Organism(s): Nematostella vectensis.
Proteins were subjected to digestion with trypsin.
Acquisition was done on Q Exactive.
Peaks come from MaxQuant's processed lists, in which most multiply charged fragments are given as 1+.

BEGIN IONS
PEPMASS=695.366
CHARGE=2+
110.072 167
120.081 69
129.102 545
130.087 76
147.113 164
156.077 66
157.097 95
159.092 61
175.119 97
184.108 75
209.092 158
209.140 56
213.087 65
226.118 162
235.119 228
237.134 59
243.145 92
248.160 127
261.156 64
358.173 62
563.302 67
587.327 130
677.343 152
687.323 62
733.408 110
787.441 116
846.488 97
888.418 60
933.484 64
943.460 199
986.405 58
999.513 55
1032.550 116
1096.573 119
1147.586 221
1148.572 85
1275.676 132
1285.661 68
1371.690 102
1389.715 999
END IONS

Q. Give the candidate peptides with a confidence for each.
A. NKDGELGLSEVTK (high, 99%)

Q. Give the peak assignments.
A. y1-H2O 129.102 | y1-NH3 130.087 | y1 147.113 | b2-NH3 226.118 | b2 243.145 | y2 248.160 | b3 358.173 | y5 563.302 | y7 733.408 | y8 846.488 | y10 1032.550 | y11 1147.586 | y12 1275.676 | parent 1389.715

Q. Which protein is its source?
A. Phosphoinositide phospholipase C (NEMVEDRAFT_v1g114299, A7SDH9), residues 66 to 78.

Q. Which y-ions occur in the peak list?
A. y1, y2, y5, y7, y8, y10, y11 and y12.

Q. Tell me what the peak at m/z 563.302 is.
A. Ion y5 is the peak at m/z 563.302: the last 5 residues (SEVTK), charge 1+.